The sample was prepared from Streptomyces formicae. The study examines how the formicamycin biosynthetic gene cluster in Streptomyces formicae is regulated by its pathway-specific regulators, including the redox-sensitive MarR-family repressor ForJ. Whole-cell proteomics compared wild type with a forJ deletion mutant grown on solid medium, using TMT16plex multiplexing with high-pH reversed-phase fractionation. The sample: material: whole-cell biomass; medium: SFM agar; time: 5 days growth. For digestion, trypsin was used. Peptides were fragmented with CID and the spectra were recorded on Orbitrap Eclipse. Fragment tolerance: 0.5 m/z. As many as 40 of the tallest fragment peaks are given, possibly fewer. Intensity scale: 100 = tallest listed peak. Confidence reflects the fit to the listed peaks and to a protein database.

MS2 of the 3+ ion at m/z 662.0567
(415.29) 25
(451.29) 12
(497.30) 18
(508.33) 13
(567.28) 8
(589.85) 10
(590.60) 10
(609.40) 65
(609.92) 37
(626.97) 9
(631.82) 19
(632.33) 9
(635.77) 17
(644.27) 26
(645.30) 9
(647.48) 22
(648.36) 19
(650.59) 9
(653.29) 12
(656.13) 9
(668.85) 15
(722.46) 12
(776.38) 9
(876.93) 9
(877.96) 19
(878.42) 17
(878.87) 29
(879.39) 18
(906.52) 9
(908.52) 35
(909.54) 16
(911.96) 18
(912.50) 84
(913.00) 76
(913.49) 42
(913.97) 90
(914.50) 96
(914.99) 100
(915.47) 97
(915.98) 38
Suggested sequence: (+304.21)-TLESLREELTGK(+304.21) (0.90)
Modifications: a TMTpro tag on the N-terminus and a TMTpro tag on K12
Mass error: -0.7 ppm
Explained intensity: 13%
Stretches of unproven order: T1-E3, S4-E7
Fragment annotation: y1 = 451.29, y2 = 508.33, b7 2+ = 567.28, y3 = 609.40, b8 2+ = 631.82, p-H2O 3+ = 656.13, y9 2+ = 668.85, y4 = 722.46